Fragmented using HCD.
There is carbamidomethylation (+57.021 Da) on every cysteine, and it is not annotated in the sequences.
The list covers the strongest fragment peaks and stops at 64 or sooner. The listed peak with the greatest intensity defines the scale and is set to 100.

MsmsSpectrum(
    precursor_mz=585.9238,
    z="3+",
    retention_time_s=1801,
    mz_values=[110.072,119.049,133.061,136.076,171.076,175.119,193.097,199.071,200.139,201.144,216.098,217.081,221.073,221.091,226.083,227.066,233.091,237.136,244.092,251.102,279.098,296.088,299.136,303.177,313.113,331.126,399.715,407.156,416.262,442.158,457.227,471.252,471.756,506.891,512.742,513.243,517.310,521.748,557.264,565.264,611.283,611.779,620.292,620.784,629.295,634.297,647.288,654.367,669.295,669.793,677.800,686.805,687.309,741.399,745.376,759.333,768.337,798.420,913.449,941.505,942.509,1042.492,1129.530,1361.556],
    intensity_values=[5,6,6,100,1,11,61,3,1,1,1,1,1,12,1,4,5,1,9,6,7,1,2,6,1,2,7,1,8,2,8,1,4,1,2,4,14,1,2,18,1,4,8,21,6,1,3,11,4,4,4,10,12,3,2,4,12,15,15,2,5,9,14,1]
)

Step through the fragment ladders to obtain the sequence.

A precursor at m/z 585.9238 with charge 3+ means a neutral mass of 1754.750 Da.

Series: y; read from: C-terminus; start: water plus a proton (19.018):
y1 175.119: +156.101 = R
y2 303.177: +128.058 = Q
y3 416.262: +113.085 = L/I
y4 517.310: +101.048 = T
y5 654.367: +137.057 = H
y6 741.399: +87.032 = S
y7 798.420: +57.021 = G
y8 913.449: +115.029 = D
y9 1042.492: +129.043 = E
y10 1129.530: +87.038 = S
MH+ - last y ion: 626.23 = residues not identified by this step

These singly charged ions give only part of the sequence: {626.23}SEDGSHTLQR. Each L may be isoleucine.

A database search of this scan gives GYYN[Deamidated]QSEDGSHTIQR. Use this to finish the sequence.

- GYYN[Deamidated]Q: calculated 626.234, observed 626.23
Total: 1754.750 Da calculated, 1754.750 Da from the precursor.

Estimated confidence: good, 90%
Other contenders: GYYN[Deamidated]QSEDGSHTLQR, speculative, 5%
Explained peaks (first sequence):
* 110.072 = imm(H)
* 136.076 = imm(Y)
* 175.119 = y1
* 193.097 = a2
* 199.071 = SE-H2O internal
* 216.098 = QS internal
* 217.081 = SE internal
* 221.091 = b2
* 244.092 = N[Deamidated]Q internal
* 251.102 = YN[Deamidated]-CO internal
* 279.098 = YN[Deamidated] internal
* 303.177 = y2
* 313.113 = N[Deamidated]QS-H2O internal
* 331.126 = N[Deamidated]QS internal
* 399.715 = y7²⁺
* 407.156 = YN[Deamidated]Q internal
* 416.262 = y3
* 442.158 = YYN[Deamidated] internal
* 457.227 = y8²⁺
* 512.742 = y9-H2O²⁺
* 517.310 = y4
* 521.748 = y9²⁺
* 565.264 = y10²⁺
* 620.292 = y11-H2O²⁺
* 620.784 = y11-NH3²⁺
* 629.295 = y11²⁺
* 654.367 = y5
* 677.800 = y12-H2O²⁺
* 686.805 = y12²⁺
* 687.309 = y12²⁺ isotope
* 741.399 = y6
* 759.333 = y13-H2O²⁺
* 768.337 = y13²⁺
* 798.420 = y7
* 913.449 = y8
* 1042.492 = y9
* 1129.530 = y10